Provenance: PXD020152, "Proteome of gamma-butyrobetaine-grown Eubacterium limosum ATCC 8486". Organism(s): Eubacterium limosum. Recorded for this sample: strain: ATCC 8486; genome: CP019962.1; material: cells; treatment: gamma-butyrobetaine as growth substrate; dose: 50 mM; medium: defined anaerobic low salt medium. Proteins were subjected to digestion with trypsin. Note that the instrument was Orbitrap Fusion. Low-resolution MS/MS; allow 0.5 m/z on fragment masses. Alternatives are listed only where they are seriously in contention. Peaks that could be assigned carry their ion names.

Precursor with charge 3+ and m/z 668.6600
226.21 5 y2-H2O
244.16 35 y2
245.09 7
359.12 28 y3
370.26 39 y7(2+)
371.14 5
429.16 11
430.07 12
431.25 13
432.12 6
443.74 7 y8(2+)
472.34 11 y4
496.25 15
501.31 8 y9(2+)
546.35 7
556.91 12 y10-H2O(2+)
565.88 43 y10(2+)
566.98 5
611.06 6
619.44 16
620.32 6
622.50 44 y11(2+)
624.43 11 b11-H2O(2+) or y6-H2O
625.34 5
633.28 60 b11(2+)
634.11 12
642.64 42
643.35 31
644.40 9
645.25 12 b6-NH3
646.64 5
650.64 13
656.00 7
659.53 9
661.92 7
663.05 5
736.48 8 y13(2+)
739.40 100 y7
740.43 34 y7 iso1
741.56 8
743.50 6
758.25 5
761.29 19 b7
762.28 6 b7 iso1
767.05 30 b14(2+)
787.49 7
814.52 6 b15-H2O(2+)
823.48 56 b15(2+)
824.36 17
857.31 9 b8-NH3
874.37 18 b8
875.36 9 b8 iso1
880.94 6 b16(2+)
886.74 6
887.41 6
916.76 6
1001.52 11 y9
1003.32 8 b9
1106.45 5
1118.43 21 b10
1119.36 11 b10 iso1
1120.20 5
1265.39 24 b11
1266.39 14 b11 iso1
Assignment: GNEMTEVIEDFPGLIDPK
Reliability: firm
Other candidates: none close
Molecular formula: C88H138N20O31S | Monoisotopic mass: 2002.9558 Da | Precursor mass error: +1.2 ppm | Explained intensity: 69% | Cleavages seen: 9 of 17 | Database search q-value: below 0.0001 | Species: Eubacterium limosum | Precursor neutral mass: 2002.958 Da